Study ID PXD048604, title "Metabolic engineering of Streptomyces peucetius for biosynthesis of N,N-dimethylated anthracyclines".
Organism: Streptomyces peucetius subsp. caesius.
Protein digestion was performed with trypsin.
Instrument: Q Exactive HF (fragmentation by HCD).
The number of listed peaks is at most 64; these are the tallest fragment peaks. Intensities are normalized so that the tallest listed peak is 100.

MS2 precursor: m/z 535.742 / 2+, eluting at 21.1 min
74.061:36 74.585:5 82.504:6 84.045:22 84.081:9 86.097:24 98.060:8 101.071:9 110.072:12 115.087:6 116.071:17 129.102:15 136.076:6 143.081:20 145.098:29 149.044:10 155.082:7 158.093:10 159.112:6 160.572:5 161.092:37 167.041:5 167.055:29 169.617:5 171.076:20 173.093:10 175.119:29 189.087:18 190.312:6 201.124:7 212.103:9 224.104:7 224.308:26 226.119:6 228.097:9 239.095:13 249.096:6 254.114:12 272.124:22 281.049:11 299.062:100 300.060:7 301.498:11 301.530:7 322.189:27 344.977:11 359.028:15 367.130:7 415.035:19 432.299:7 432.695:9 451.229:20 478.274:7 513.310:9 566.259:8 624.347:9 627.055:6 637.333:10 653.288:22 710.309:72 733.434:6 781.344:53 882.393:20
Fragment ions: 175.119 y1 | 322.189 y2 | 451.229 y3 | 566.259 y4 | 653.288 y5 | 710.309 y6 | 781.344 y7 | 882.393 y8 | 189.087 b2 | 158.093 y1-NH3 | 432.695 y8-H2O^2 | 171.076 b2-H2O | 272.124 b3-H2O | 74.061 a1 | 161.092 a2 | 84.045 E-H2O immonium
Hits:
#1 TSTAGSDEFR [high, 99%]
Calculated mass: 1069.4676 Da
Share of listed intensity explained: 42%
Bond coverage: 8 of 9
Precursor neutral mass: 1069.469 Da